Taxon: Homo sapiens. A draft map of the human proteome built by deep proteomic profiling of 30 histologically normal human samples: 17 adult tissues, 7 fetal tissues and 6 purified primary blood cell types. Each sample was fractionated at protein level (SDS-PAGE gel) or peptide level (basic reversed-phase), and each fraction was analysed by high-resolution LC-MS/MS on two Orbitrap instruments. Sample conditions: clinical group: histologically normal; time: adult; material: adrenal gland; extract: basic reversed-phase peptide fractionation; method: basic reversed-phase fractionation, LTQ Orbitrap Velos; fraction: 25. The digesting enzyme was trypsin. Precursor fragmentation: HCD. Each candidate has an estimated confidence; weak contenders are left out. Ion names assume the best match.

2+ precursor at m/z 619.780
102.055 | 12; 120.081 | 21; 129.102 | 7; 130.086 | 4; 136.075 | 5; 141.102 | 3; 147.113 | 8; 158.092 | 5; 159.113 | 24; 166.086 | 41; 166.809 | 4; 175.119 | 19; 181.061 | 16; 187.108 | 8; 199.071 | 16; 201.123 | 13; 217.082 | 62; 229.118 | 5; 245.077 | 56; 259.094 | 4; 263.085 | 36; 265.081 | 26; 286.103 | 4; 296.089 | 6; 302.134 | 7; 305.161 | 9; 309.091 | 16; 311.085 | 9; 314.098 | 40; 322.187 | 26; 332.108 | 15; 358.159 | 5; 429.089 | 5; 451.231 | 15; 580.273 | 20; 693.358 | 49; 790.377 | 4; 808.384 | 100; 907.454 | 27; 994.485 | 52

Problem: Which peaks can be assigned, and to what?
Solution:
  175.119 y1 +R
  322.187 y2 +F
  451.231 y3 +E
  580.273 y4 +E
  693.358 y5 +L
  808.384 y6 +D
  907.454 y7 +V
  994.485 y8 +S
  245.077 b2 +DE
  332.108 b3 +S
  158.092 y1-NH3
  305.161 y2-NH3
  790.377 y6-H2O
  314.098 b3-H2O
  217.082 a2
  159.113 int. SV-CO
  187.108 int. SV
  201.123 int. DL-CO
  229.118 int. DL
  259.094 int. EE
  302.134 int. SVD
  358.159 int. DLE
  102.055 imm E
  120.081 imm F

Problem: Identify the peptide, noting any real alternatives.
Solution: DESVDLEEFR
Estimated confidence: 99%